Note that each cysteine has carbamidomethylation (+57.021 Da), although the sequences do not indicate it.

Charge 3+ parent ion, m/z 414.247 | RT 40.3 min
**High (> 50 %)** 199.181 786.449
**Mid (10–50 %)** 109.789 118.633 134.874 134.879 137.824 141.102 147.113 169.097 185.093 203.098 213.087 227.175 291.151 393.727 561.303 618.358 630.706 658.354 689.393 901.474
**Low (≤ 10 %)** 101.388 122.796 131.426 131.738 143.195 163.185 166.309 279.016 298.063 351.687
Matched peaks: 147.113 y1 +K | 618.358 y5 | 689.393 y6 +A | 786.449 y7 +P | 393.727 y7^2 | 901.474 y8 +D | 227.175 b2 +LL | 199.181 a2 | 141.102 internal PA-CO | 169.097 internal PA | 185.093 internal DP-CO | 213.087 internal DP
Top hit: LLIDPASLRDK, near certain
Modified residues: none | Cleavages seen: 6 of 10 | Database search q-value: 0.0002 | Taxon: Mus musculus | Measured neutral mass: 1239.719 Da | Order not shown by the fragments: S7-D10

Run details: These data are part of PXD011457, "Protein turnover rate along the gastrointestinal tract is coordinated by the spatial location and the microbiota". Sample source (organism): Mus musculus. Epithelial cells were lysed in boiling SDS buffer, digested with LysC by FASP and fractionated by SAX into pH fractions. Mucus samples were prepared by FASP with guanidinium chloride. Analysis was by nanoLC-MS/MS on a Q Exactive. Recorded for this sample: treatment: germ-free. Fragmented by HCD.